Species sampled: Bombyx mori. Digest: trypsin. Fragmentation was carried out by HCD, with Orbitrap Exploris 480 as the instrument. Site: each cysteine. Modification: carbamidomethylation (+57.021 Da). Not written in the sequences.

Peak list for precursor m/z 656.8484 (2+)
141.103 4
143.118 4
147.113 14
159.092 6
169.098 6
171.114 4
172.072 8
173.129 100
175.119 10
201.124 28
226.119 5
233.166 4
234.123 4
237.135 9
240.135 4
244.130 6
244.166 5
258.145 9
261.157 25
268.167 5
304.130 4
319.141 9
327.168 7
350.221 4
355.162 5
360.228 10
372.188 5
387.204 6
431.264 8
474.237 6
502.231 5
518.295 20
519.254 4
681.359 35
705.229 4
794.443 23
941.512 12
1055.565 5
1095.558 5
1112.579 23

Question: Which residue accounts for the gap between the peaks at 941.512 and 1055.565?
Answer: Difference 114.053, in line with asparagine (N) (residue mass 114.043).

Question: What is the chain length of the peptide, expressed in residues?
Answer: 12 amino acid residues.

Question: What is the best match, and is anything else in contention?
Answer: {"SLGNFLYSAVNK": "confident"}

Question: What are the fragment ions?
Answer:
int LG-CO: 143.118
y1+: 147.113
int LG: 171.114
int GN: 172.072
a2+: 173.129
b2+: 201.124
b3-H2O+: 240.135
y2-NH3+: 244.130
b3+: 258.145
y2+: 261.157
int GNF: 319.141
b4-NH3+: 355.162
y3+: 360.228
b4+: 372.188
y4+: 431.264
b5-NH3+: 502.231
y5+: 518.295
b5+: 519.254
y6+: 681.359
y7+: 794.443
y8+: 941.512
y9+: 1055.565
y10-NH3+: 1095.558
y10+: 1112.579

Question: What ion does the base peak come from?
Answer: The peak at m/z 173.129 comes from a2+, that is, the first 2 residues (SL), charge 1+, minus CO.